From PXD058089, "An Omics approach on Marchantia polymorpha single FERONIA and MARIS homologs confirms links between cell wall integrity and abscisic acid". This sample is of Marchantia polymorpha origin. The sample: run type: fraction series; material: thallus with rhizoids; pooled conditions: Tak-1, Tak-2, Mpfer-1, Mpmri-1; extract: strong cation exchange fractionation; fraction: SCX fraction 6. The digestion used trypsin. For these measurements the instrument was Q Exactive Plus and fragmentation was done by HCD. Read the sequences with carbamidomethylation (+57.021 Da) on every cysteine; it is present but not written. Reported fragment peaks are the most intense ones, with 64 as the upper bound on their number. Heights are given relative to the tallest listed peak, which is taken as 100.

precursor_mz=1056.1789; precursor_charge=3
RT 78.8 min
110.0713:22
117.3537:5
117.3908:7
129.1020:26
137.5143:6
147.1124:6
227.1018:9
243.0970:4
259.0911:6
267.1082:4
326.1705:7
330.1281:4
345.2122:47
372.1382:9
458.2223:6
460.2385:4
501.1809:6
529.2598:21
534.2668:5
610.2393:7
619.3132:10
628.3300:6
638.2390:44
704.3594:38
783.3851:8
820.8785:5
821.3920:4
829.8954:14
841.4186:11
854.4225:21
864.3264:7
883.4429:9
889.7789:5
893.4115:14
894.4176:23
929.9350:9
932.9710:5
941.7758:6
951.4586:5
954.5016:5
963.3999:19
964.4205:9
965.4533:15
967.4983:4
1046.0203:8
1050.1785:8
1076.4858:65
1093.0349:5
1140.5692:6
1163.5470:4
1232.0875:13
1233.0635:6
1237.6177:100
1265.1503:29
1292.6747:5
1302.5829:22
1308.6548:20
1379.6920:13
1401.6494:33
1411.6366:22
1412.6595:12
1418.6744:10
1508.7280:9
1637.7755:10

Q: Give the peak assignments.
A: imm H at 110.07 | y1-18 at 129.10 | y1 at 147.11 | int. PE at 227.10 | b2 at 243.10 | int. EE at 259.09 | int. EH at 267.11 | int. PEV at 326.17 | int. EEA at 330.13 | y3 at 345.21 | b3 at 372.14 | int. KEEA at 458.22 | y4 at 460.24 | b4 at 501.18 | int. PGEIH at 534.27 | y11^2+ at 619.31 | b5 at 638.24 | y6 at 704.36 | b14^2+ at 829.90 | y7 at 841.42 | b7 at 864.33 | y16^2+ at 883.44 | b15^2+ at 894.42 | b16^2+ at 929.94 | y17^2+ at 932.97 | y8 at 954.50 | b8 at 963.40 | b17^2+ at 965.45 | y19^2+ at 1046.02 | precursor-18^3+ at 1050.18 | b9 at 1076.49 | y10 at 1140.57 | b21^2+ at 1163.55 | b22^2+ at 1232.09 | y11 at 1237.62 | y23^2+ at 1265.15 | b11 at 1302.58 | y12 at 1308.65 | y13 at 1379.69 | b12 at 1401.65 | y14 at 1508.73 | y15 at 1637.78

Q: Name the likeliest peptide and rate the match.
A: [Acetyl]-AEEEHPEVLPEVKEEAAPGEIHPFDPTK [almost certain]